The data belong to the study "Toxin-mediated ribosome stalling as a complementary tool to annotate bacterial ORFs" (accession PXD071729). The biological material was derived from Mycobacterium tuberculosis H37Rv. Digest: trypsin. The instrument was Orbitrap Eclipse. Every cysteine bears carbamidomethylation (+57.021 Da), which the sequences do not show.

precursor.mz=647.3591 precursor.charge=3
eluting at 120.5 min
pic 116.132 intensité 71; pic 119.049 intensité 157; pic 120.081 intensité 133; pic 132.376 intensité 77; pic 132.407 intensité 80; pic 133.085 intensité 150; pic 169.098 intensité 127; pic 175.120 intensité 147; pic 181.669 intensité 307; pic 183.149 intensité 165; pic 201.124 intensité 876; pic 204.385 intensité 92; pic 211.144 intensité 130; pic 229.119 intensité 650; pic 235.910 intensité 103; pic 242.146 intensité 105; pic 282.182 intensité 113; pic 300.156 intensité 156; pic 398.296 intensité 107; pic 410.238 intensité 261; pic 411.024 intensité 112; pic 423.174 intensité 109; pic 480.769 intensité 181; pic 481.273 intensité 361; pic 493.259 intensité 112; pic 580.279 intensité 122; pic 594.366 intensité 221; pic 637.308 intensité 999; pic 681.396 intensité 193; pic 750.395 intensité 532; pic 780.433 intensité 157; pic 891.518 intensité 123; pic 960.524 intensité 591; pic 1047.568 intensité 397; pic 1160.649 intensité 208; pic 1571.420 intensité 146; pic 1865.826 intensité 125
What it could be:
- DLAPALQALSPLLGSW[Trp->Kynurenin]AGR 85%
Mods: oxidation to kynurenine on W16
Elemental formula: C87H142N24O26
Monoisotopic mass: 1939.0527 Da
Precursor mass error: +1.4 ppm
Cleavages seen: 10 of 18
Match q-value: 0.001
Measured neutral mass: 1939.055 Da
Fragment annotation: {"internal AP": 169.098, "y1": 175.120, "internal PL-28": 183.149, "a2": 201.124, "internal PL": 211.144, "b2": 229.119, "internal LAP": 282.182, "b3": 300.156, "y9^2": 480.769, "y4": 493.259, "y5": 580.279, "internal PALQAL": 594.366, "y6": 637.308, "y7": 750.395, "b8": 780.433, "y9": 960.524, "y10": 1047.568, "y11": 1160.649}